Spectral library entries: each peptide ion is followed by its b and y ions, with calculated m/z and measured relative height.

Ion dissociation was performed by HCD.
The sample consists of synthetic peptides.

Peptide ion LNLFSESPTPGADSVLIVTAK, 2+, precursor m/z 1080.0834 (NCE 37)
147.1128(0.07) <y1+>
218.1499(0.08) <y2+>
228.1343(1.00) <b2+>
319.1976(0.18) <y3+>
341.2183(0.29) <b3+>
418.2660(0.14) <y4+>
488.2867(0.02) <b4+>
531.3501(0.09) <y5+>
585.8401(0.05) <y12++>
644.4341(0.10) <y6+>
743.5026(0.02) <y7+>
830.5346(0.05) <y8+>
836.4436(0.01) <y17++>
945.5615(0.02) <y9+>
1073.6201(0.02) <y11+>
1170.6729(0.12) <y12+>
1271.7206(0.01) <y13+>
1368.7733(0.06) <y14+>
1455.8053(0.02) <y15+>

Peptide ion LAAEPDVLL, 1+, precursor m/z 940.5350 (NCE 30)
185.1284(0.24) <b2+>
245.1860(0.07) <y2+>
256.1656(0.30) <b3+>
344.2544(0.04) <y3+>
385.2082(0.38) <b4+>
482.2609(0.02) <b5+>
556.3341(1.00) <y5+>
597.2878(0.10) <b6+>
685.3767(0.03) <y6+>
696.3563(0.37) <b7+>
809.4404(0.10) <b8+>

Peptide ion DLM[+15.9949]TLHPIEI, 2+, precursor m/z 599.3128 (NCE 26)
132.1019(0.70) <y1+>
229.1183(0.48) <b2+>
261.1445(0.17) <y2+>
376.1537(0.32) <b3+>
469.2442(0.05) <b8++>
471.2813(0.47) <y4+>
477.2014(0.07) <b4+>
485.2573(0.18) <y8++>
533.7655(0.23) <b9++>
541.7994(0.08) <y9++>
608.3402(0.30) <y5+>
721.4243(0.17) <y6+>
727.3444(0.40) <b6+>
822.4720(0.82) <y7+>
824.3971(0.07) <b7+>
937.4811(0.62) <b8+>
969.5074(1.00) <y8+>
1066.5238(0.65) <b9+>

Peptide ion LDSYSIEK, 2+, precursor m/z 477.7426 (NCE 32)
147.1128(0.14) <y1+>
229.1183(0.52) <b2+>
276.1554(0.40) <y2+>
316.1503(0.06) <b3+>
389.2395(0.22) <y3+>
476.2715(0.43) <y4+>
566.2457(0.02) <b5+>
639.3348(0.20) <y5+>
726.3668(0.99) <y6+>
841.3938(1.00) <y7+>

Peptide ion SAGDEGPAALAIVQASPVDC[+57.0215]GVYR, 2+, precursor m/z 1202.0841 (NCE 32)
159.0764(0.05) <b2+>
175.1190(0.16) <y1+>
216.0979(0.01) <b3+>
331.1248(0.08) <b4+>
338.1823(0.15) <y2+>
437.2507(0.03) <y3+>
460.1674(0.05) <b5+>
494.2722(0.12) <y4+>
517.1889(0.08) <b6+>
614.2416(0.04) <b7+>
654.3028(0.97) <y5+>
685.2787(0.12) <b8+>
756.3159(0.29) <b9+>
769.3298(0.15) <y6+>
868.3982(0.03) <y7+>
869.4000(0.21) <b10+>
940.4371(0.22) <b11+>
965.4509(0.80) <y8+>
1052.4829(0.74) <y9+>
1123.5200(0.59) <y10+>
1152.5895(0.04) <b13+>
1251.5786(0.69) <y11+>
1280.6481(0.03) <b14+>
1350.6471(1.00) <y12+>
1438.7173(0.01) <b16+>
1463.7311(0.52) <y13+>
1534.7682(0.66) <y14+>
1535.7700(0.50) <b17+>
1647.8523(0.35) <y15+>
1718.8894(0.13) <y16+>
1789.9265(0.01) <y17+>
1886.9792(0.05) <y18+>
1944.0007(0.03) <y19+>

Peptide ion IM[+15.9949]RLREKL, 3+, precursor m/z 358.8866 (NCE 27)
132.1019(0.08) <y1+>
260.1969(0.01) <y2+>
407.7665(0.04) <y6++>
408.2314(0.05) <b6++>
472.2789(0.23) <b7++>
481.2842(1.00) <y7++>

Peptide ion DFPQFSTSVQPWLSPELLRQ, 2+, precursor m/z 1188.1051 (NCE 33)
147.0764(0.02) <y1+>
263.1026(0.08) <b2+>
303.1775(0.16) <y2+>
360.1554(0.04) <b3+>
416.2616(0.08) <y3+>
488.2140(0.21) <b4+>
529.3456(0.12) <y4+>
619.8482(0.01) <y10++>
635.2824(0.19) <b5+>
658.3882(0.02) <y5+>
722.3144(0.06) <b6+>
755.4410(0.60) <y6+>
823.3621(0.04) <b7+>
842.4730(0.73) <y7+>
910.3941(0.04) <b8+>
955.5571(0.15) <y8+>
1009.4625(0.03) <b9+>
1057.0575(0.07) <y18++>
1137.5211(0.04) <b10+>
1141.6365(0.06) <y9+>
1238.6892(1.00) <y10+>
1366.7478(0.25) <y11+>
1465.8162(0.05) <y12+>
1552.8481(0.02) <y13+>

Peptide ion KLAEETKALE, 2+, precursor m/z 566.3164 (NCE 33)
148.0604(0.48) <y1+>
242.1863(0.37) <b2+>
261.1445(0.67) <y2+>
313.2234(0.26) <b3+>
332.1816(0.04) <y3+>
400.7292(0.04) <b7++>
436.2478(0.41) <b8++>
442.2660(0.15) <b4+>
460.2766(0.30) <y4+>
492.7899(0.44) <b9++>
561.3243(0.37) <y5+>
571.3086(0.19) <b5+>
672.3563(0.70) <b6+>
690.3668(0.26) <y6+>
800.4512(0.48) <b7+>
819.4094(0.22) <y7+>
871.4883(0.48) <b8+>
890.4465(1.00) <y8+>
984.5724(0.11) <b9+>
1003.5306(0.48) <y9+>

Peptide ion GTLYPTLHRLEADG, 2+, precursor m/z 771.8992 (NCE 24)
272.1605(0.31) <b3+>
435.2238(0.13) <b4+>
554.7909(0.55) <y10++>
636.3226(0.32) <y11++>
641.3511(0.28) <b11++>
660.3311(0.08) <y6+>
676.8697(0.08) <b12++>
692.8646(0.07) <y12++>
734.3832(0.15) <b13++>
746.4083(0.03) <b7+>
797.3900(0.15) <y7+>
883.4672(0.04) <b8+>
910.4741(0.06) <y8+>
1011.5218(0.07) <y9+>
1108.5746(1.00) <y10+>
1271.6378(0.06) <y11+>